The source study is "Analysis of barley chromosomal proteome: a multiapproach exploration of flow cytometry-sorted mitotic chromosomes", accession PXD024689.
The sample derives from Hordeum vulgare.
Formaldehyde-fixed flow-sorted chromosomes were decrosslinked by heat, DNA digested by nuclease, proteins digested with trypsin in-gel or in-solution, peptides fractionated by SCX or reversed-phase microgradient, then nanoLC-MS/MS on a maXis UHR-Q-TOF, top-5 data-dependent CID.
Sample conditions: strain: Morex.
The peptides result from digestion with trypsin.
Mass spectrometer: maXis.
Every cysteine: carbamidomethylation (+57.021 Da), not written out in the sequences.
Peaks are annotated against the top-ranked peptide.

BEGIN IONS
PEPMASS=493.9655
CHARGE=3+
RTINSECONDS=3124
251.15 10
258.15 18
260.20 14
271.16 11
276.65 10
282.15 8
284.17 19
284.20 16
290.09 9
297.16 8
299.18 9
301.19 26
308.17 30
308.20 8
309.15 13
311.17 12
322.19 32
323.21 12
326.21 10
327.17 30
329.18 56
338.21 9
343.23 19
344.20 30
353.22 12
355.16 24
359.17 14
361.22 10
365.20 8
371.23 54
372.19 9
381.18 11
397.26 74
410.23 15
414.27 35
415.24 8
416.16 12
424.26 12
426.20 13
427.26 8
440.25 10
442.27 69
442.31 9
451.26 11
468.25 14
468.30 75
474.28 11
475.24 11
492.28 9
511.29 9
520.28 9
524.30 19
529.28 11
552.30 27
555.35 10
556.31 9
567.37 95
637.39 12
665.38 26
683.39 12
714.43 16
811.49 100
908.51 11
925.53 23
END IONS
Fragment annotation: 260.20 = y2; 397.26 = y3; 468.30 = y4; 567.37 = y5; 714.43 = y6; 811.49 = y7; 925.53 = y8; 329.18 = b4; 442.27 = b5; 555.35 = b6; 908.51 = y8-NH3; 511.29 = y9-NH3^2; 311.17 = b4-H2O; 424.26 = b5-H2O; 301.19 = a4; 414.27 = a5; 251.15 = int(HL); 258.15 = int(SGL); 284.20 = int(GLL); 308.17 = int(VAH); 322.19 = int(AHL); 344.20 = int(PFV); 359.17 = int(NPF); 371.23 = int(SGLL); 552.30 = int(PFVAH); 665.38 = int(PFVAHL)
Rank 1: IASGLLNPFVAHLK 99%
PTMs: none; Matched intensity: 66%; Cleavages seen: 9 of 13; Order not fixed by the main ion series: I1-G4, L13-K14